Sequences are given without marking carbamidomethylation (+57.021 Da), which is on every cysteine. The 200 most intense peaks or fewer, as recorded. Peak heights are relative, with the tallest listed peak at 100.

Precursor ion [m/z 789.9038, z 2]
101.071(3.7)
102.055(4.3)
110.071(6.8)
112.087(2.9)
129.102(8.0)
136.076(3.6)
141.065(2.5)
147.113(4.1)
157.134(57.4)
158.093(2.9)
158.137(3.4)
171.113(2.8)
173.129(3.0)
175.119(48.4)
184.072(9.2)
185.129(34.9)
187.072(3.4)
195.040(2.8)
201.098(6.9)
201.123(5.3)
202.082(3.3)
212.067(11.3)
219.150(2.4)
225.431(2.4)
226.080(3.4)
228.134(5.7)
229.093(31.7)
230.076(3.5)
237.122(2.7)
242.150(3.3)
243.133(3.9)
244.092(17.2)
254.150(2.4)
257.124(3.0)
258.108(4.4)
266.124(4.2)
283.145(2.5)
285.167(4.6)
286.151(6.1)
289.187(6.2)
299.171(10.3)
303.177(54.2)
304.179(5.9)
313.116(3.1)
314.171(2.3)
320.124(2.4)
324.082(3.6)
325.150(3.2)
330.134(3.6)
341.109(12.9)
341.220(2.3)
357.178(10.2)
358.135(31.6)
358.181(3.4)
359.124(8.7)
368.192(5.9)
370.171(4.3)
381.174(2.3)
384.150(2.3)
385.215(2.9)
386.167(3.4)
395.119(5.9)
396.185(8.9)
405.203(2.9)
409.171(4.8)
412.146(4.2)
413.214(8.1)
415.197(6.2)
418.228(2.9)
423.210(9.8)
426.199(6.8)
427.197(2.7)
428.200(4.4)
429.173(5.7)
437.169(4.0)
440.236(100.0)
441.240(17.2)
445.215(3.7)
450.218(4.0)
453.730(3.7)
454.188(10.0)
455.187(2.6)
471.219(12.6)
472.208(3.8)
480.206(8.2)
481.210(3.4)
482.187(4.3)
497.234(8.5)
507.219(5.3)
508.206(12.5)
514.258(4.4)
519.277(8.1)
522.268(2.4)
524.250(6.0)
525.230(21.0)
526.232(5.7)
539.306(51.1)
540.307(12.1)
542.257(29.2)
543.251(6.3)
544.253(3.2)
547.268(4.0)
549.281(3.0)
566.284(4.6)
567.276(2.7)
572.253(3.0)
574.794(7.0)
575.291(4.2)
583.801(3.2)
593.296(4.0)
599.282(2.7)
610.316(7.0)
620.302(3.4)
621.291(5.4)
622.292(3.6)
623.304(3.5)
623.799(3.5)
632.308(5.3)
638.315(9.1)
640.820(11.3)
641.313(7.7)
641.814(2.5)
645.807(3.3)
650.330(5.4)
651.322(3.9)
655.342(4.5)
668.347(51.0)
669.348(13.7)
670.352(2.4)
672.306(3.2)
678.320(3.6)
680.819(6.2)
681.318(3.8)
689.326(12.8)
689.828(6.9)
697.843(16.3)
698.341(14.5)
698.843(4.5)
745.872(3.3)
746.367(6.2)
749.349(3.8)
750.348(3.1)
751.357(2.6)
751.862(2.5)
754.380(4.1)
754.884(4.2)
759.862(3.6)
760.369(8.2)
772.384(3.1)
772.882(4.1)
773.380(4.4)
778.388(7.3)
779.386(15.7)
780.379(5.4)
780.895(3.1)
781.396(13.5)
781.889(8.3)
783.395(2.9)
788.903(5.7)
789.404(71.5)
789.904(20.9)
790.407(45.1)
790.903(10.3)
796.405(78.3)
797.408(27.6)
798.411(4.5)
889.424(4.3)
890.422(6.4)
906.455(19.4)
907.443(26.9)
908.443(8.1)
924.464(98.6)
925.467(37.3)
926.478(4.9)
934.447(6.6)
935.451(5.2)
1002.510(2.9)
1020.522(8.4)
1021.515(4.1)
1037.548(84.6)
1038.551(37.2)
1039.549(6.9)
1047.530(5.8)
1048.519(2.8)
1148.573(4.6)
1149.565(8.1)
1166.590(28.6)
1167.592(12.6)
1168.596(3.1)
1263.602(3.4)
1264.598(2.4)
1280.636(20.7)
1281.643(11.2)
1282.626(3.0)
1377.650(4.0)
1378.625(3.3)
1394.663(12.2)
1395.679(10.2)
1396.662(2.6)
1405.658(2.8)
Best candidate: ALNNELQQEVHQR
Posterior probability: 99%
Lower-ranked matches: -
Molecular formula: C65H107N23O23; Explained intensity: 70%; Stretches of unproven order: none
Matched peaks:
  101.071 Q immonium
  102.055 E immonium
  110.071 H immonium
  112.087 R-17 immonium
  157.134 a2
  158.093 y1-17
  158.137 a2 iso1
  175.119 y1
  185.129 b2
  201.098 int. NN-28
  226.080 int. NE-18
  228.134 int. LN
  229.093 int. NN
  242.150 int. LQ
  243.133 int. EL
  244.092 int. NE
  257.124 int. QQ
  258.108 int. QE
  266.124 int. HQ
  285.167 y2-18
  286.151 y2-17
  299.171 b3
  303.177 y2
  304.179 y2 iso1
  357.178 int. NEL
  358.135 int. NNE
  358.181 int. NEL iso1
  386.167 int. QQE
  396.185 b4-17
  413.214 b4
  423.210 y3-17
  440.236 y3
  441.240 y3 iso1
  453.730 y7-18^2+
  471.219 int. LNNE
  519.277 y8^2+
  524.250 b5-18
  525.230 b5-17
  526.232 b5-17 iso1
  539.306 y4
  540.307 y4 iso1
  542.257 b5
  574.794 y9-18^2+
  575.291 y9-18^2+ iso1
  583.801 y9^2+
  632.308 y10-17^2+
  638.315 b6-17
  640.820 y10^2+
  650.330 y5-18
  651.322 y5-17
  655.342 b6
  668.347 y5
  669.348 y5 iso1
  670.352 y5 iso2
  689.326 y11-17^2+
  689.828 y11-17^2+ iso1
  697.843 y11^2+
  698.341 y11^2+ iso1
  698.843 y11^2+ iso2
  745.872 y12-17^2+
  754.380 y12^2+
  754.884 y12^2+ iso1
  778.388 y6-18
  779.386 y6-17
  780.895 prec-18^2+
  781.396 prec-17^2+
  783.395 b7
  789.904 prec^2+
  796.405 y6
  797.408 y6 iso1
  798.411 y6 iso2
  906.455 y7-18
  907.443 y7-17
  908.443 y7-17 iso1
  924.464 y7
  925.467 y7 iso1
  926.478 y7 iso2
  1020.522 y8-17
  1037.548 y8
  1038.551 y8 iso1
  1039.549 y8 iso2
  1148.573 y9-18
  1149.565 y9-17
  1166.590 y9
  1167.592 y9 iso1
  1168.596 y9 iso2
  1263.602 y10-17
  1264.598 y10-17 iso1
  1280.636 y10
  1281.643 y10 iso1
  1377.650 y11-17

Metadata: Digestion enzyme: trypsin. Instrument: Q Exactive HF, HCD.